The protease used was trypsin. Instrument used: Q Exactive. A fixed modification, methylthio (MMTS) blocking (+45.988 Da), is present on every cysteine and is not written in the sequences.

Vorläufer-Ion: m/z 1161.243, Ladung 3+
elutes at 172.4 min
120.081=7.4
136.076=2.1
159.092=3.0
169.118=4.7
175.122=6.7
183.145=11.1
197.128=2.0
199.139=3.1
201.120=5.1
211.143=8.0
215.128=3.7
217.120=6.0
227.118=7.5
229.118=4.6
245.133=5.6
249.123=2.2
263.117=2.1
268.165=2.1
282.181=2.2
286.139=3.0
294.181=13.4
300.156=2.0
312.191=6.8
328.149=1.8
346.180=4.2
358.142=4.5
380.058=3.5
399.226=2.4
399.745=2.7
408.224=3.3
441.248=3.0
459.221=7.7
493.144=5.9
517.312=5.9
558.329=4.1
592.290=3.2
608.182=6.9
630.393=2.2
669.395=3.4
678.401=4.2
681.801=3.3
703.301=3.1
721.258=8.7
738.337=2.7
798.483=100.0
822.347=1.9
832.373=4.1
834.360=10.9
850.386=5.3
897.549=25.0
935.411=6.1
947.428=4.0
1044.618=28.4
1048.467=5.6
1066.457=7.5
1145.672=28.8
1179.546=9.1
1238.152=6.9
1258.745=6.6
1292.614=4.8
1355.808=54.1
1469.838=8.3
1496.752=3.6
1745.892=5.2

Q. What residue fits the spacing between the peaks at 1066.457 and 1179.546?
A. Gap 113.089: leucine or isoleucine (L/I), residue mass 113.084.

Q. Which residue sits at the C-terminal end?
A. Arginine, symbol R.

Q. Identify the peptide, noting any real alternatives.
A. LMTPEMFSEILCDDLDLNPLTFVPAIASAIR
How sure: 99%

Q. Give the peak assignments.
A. y1 at 175.122, y5 at 517.312, y6 at 630.393, y8 at 798.483, y8^2 at 399.745, y9 at 897.549, y10 at 1044.618, y11 at 1145.672, y12 at 1258.745, y13 at 1355.808, y13^2 at 678.401, y14 at 1469.838, b2 at 245.133, b3 at 346.180, b7 at 850.386, b9 at 1066.457, b10 at 1179.546, b11 at 1292.614, y4-NH3^2 at 215.128, y13-H2O^2 at 669.395, b2-H2O at 227.118, b7-H2O at 832.373, b9-H2O at 1048.467, int. VP at 197.128, int. PL at 211.143, int. DL at 229.118, int. TF at 249.123, int. VPA at 268.165, int. PAI at 282.181, int. PLT-H2O at 294.181, int. PLT at 312.191, int. TPE at 328.149, int. PEM at 358.142, int. CDD at 380.058, int. LCDD at 493.144, int. PLTFV at 558.329, immonium F at 120.081

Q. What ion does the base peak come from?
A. mz=798.483; ion=y8; description=the last 8 residues (PAIASAIR), charge 1+